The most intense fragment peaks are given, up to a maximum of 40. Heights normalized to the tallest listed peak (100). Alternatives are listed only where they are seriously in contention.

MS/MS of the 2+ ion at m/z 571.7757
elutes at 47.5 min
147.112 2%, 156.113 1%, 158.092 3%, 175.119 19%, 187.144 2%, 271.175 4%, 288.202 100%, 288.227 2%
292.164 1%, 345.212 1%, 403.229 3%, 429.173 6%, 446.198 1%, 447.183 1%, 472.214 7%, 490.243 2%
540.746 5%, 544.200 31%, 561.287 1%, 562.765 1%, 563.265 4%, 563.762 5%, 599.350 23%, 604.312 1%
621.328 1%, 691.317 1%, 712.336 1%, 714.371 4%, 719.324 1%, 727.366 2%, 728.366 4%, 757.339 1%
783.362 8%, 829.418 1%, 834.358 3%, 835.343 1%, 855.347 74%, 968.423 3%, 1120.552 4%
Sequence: YKDDPVDLR, carrying a sodium ion in place of a proton (+21.982 Da) at an undetermined site
Estimated confidence: 90%
Assigned peaks: 158.092 y1-NH3; 175.119 y1; 271.175 y2-NH3; 288.202 y2; 292.164 b2; 403.229 y3; 429.173 b3; 490.243 y8 2+; 544.200 b4; 562.765 prec-H2O 2+; 563.265 prec-NH3 2+; 563.762 prec-NH3 2+ isotope; 599.350 y5; 714.371 y6; 834.358 y7-NH3; 855.347 b7; 968.423 b8

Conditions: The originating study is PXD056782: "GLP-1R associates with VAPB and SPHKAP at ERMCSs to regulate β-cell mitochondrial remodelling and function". The biological material was derived from Rattus norvegicus. The study asks how the activated GLP-1 receptor in pancreatic beta cells links to mitochondrial remodelling. Anti-FLAG co-immunoprecipitates from rat INS-1 832/3 cells stably expressing SNAP/FLAG-tagged human GLP-1R were analysed by label-free LC-MS/MS to define receptor interactors under vehicle versus brief agonist stimulation. Protease used: trypsin. Mass spectrometer Q Exactive, fragmentation HCD.